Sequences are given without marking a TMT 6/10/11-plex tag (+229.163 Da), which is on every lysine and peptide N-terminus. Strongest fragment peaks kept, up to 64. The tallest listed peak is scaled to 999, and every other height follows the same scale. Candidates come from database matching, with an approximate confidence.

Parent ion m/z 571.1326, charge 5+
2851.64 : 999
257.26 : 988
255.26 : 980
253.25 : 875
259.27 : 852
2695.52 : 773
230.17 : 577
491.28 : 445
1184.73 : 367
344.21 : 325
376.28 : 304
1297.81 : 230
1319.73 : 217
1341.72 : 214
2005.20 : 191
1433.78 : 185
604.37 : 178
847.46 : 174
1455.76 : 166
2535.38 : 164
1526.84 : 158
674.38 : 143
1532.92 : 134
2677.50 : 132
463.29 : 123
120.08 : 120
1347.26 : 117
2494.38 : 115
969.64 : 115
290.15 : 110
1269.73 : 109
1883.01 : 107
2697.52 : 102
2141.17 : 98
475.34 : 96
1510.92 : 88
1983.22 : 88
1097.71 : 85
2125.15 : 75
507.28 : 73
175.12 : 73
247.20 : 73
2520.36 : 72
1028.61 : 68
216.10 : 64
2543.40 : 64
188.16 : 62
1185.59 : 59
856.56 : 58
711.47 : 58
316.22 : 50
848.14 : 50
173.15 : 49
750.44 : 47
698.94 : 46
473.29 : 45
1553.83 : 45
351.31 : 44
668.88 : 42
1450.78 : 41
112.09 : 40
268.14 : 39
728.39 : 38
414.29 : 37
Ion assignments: 376.28 = y1 +K, 475.34 = y2 +V, 856.56 = y5 +QRP, 969.64 = y6 +I, 1097.71 = y7 +Q, 1184.73 = y8 +S, 1297.81 = y9 +I, 698.94 = y10(2+) +V, 1510.92 = y11 +N, 2005.20 = y13 +KD[+21.9819], 344.21 = b1 +N, 491.28 = b2 +F, 604.37 = b3 +L, 847.46 = b6 +AGD, 1341.72 = b8 +KD[+21.9819], 1455.76 = b9 +N, 728.39 = b9(2+), 1883.01 = b13, 711.47 = y4-17, 316.22 = a1, 463.29 = a2, 2851.64 = precursor, 112.09 = immonium R-17, 120.08 = immonium F, 230.17 = tag ion
Best hit: NFLAGDKDNVISQIQRPVK with a sodium ion in place of a proton (+21.982 Da); the site is not settled
Assignment confidence: 0.90
Protein match: Cupin type-1 domain-containing protein (KIW84_056125, A0A9D5AGJ1)
Species: Pisum sativum
Neutral mass: 2850.627 Da

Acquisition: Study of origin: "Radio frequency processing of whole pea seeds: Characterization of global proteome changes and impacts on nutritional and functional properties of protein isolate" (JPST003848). Organism(s): Lathyrus oleraceus subsp. oleraceus. The digesting enzyme was trypsin. The experiment used Q Exactive as its mass spectrometer.